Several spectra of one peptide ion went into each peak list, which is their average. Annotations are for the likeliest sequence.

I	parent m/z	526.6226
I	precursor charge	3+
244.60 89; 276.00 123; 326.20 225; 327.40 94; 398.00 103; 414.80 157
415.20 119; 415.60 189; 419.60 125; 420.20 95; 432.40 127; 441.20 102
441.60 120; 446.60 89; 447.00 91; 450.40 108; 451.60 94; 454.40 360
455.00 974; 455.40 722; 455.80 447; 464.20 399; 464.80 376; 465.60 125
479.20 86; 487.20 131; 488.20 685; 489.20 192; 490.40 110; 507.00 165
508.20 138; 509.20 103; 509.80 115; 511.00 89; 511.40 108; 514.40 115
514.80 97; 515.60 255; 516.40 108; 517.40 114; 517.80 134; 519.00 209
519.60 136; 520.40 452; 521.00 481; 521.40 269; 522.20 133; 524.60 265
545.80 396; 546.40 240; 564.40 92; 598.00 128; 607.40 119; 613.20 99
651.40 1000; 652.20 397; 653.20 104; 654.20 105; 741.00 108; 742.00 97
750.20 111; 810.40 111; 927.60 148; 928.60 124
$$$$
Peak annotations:
b8(2+): 414.80
y8(2+): 455.00
b9(2+): 464.20
y4: 488.20
y4 13C: 489.20
y9(2+): 511.40
p-H2O(3+): 521.00
b10(2+): 545.80
y5: 651.40
b9: 927.60
Proposed peptide: KDISLIASVYPDTR (prob. 0.99)
Modifications: none
Molecular formula: C70H116N18O23
Bonds covered: 5 of 13
Order taken from the database: K1-L5, A7-S8, P11-R14

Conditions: This one is from Danio rerio. Fragmented by CID. MS2 resolution: low (0.5 m/z tolerance).